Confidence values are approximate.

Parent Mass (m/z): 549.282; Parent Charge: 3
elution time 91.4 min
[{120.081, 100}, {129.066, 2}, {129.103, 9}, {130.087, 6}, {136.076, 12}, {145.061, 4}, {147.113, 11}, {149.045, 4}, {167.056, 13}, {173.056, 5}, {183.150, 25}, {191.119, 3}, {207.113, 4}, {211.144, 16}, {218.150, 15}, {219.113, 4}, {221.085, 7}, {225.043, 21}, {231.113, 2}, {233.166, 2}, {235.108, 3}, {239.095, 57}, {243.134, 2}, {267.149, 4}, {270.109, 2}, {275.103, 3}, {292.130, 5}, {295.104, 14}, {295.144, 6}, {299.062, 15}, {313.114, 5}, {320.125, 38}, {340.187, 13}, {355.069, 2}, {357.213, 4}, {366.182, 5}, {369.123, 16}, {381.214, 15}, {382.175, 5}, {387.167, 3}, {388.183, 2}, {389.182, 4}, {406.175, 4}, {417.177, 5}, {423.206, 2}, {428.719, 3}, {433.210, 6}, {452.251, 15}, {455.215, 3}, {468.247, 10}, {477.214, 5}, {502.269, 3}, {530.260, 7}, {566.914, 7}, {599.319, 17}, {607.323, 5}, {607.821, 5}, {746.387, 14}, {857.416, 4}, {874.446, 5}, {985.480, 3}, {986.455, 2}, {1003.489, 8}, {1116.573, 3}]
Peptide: DGFIPLEQFFAYAK (99%)
Explained intensity: 67%
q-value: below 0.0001
Measured neutral mass: 1644.824 Da
Stretches of unproven order: D1-G2
Ions assigned:
[{120.081, 100} = F immonium, {129.066, 2} = ?, {129.103, 9} = y1-18, {130.087, 6} = y1-17, {136.076, 12} = Y immonium, {145.061, 4} = a2, {147.113, 11} = y1, {149.045, 4} = ?, {167.056, 13} = ?, {173.056, 5} = b2, {183.150, 25} = IP-28 internal, {191.119, 3} = FA-28 internal, {207.113, 4} = AY-28 internal, {211.144, 16} = IP internal, {218.150, 15} = y2, {219.113, 4} = FA internal, {221.085, 7} = ?, {225.043, 21} = ?, {231.113, 2} = ?, {233.166, 2} = ?, {235.108, 3} = AY internal, {239.095, 57} = ?, {243.134, 2} = LE internal, {267.149, 4} = FF-28 internal, {270.109, 2} = ?, {275.103, 3} = ?, {292.130, 5} = a3, {295.104, 14} = ?, {295.144, 6} = FF internal, {299.062, 15} = ?, {313.114, 5} = ?, {320.125, 38} = b3, {340.187, 13} = PLE internal, {355.069, 2} = ?, {357.213, 4} = ?, {366.182, 5} = FFA internal, {369.123, 16} = ?, {381.214, 15} = y3, {382.175, 5} = FAY internal, {387.167, 3} = ?, {388.183, 2} = ?, {389.182, 4} = ?, {406.175, 4} = ?, {417.177, 5} = ?, {423.206, 2} = QFF internal, {428.719, 3} = ?, {433.210, 6} = b4, {452.251, 15} = y4, {455.215, 3} = ?, {468.247, 10} = PLEQ internal, {477.214, 5} = ?, {502.269, 3} = a5, {530.260, 7} = b5, {566.914, 7} = ?, {599.319, 17} = y5, {607.323, 5} = y10^2, {607.821, 5} = y10^2 iso1, {746.387, 14} = y6, {857.416, 4} = y7-17, {874.446, 5} = y7, {985.480, 3} = y8-18, {986.455, 2} = y8-17, {1003.489, 8} = y8, {1116.573, 3} = y9]

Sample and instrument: Proteins were proteolysed with trypsin. Dissociation method: HCD.